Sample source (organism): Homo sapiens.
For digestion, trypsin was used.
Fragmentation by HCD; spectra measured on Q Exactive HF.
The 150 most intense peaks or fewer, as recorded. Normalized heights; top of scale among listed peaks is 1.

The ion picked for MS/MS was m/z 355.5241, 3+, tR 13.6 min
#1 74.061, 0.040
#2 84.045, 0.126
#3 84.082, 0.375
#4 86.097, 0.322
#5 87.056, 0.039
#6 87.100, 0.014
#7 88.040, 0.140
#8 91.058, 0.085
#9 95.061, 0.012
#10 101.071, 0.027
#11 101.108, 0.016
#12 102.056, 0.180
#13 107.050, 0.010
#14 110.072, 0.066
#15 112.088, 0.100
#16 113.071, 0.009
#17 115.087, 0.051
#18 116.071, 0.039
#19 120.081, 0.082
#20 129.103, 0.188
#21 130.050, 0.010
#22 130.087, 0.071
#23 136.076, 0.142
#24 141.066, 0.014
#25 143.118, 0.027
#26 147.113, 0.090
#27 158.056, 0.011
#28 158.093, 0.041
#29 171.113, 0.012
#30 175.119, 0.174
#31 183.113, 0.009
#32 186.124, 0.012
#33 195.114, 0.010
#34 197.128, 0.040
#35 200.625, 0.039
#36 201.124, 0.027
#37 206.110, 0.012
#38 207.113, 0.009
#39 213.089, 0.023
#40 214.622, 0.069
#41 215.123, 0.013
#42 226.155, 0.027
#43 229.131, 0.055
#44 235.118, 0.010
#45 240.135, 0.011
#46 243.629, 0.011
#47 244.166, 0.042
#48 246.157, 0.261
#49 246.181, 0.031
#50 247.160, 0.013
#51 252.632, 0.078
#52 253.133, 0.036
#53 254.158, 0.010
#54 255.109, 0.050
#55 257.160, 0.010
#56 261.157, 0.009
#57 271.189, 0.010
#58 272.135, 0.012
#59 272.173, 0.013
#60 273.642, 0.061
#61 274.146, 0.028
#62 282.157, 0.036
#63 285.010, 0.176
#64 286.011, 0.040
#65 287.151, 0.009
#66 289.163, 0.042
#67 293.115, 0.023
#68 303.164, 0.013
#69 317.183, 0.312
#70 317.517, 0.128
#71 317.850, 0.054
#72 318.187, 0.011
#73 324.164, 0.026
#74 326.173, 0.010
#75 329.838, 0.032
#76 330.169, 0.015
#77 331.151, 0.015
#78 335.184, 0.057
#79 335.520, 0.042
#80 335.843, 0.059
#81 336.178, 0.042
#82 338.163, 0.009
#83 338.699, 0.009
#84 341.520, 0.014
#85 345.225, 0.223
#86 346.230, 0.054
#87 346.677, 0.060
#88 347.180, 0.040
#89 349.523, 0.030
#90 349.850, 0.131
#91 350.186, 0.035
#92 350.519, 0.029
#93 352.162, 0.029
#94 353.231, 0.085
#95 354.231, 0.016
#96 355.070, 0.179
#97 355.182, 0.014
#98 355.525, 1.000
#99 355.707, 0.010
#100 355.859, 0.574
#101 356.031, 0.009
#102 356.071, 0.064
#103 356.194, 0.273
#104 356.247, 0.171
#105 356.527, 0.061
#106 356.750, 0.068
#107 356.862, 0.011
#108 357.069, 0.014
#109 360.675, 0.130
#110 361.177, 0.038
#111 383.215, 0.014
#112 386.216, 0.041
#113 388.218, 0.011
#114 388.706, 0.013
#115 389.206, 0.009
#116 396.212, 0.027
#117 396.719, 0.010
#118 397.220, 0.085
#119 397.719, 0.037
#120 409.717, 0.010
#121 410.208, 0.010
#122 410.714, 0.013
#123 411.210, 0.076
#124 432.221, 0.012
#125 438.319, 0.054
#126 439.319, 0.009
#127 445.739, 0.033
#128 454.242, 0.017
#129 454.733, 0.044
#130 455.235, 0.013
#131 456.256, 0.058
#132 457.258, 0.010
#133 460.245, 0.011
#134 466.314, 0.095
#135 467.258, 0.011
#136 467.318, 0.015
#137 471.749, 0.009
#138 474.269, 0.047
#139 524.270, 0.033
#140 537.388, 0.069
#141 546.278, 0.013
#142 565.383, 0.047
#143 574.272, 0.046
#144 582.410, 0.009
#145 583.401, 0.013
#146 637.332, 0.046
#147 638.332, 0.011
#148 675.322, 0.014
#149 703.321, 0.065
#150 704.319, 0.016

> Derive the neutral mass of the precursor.
First m/z − 1.00728, then × 3: 1063.550 Da.

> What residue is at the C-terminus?
R, arginine.

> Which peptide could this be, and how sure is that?
DRRYEVAR
Confidence: 0.99
Lower-ranked matches: none in contention

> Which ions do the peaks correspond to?
175.119: y1; 246.157: y2; 345.225: y3; 474.269: y4; 637.332: y5; 397.220: y6^2+; 317.183: y7^3+; 272.135: b2; 214.622: b3^2+; 360.675: b5^2+; 410.208: b6^2+; 158.093: y1-NH3; 229.131: y2-NH3; 456.256: y4-H2O; 388.218: y6-H2O^2+; 388.706: y6-NH3^2+; 255.109: b2-NH3; 411.210: b3-NH3; 206.110: b3-NH3^2+; 574.272: b4-NH3; 287.151: b4-H2O^2+; 703.321: b5-NH3; 352.162: b5-NH3^2+; 88.040: a1; 349.523: p-H2O^3+; 349.850: p-NH3^3+; 355.525: p^3+; 84.045: E-H2O immonium; 102.056: E immonium; 112.088: R-NH3 immonium; 136.076: Y immonium; 215.123: b3^2+ isotope; 247.160: y2 isotope; 317.517: y7^3+ isotope; 317.850: y7^3+ 2nd isotope; 318.187: y7^3+ 3rd isotope; 346.230: y3 isotope; 350.186: p-NH3^3+ isotope; 350.519: p-NH3^3+ 2nd isotope; 355.859: p^3+ isotope; 356.194: p^3+ 2nd isotope; 356.527: p^3+ 3rd isotope; 361.177: b5^2+ isotope; 389.206: y6-NH3^2+ isotope; 397.719: y6^2+ isotope; 457.258: y4-H2O isotope; 638.332: y5 isotope; 704.319: b5-NH3 isotope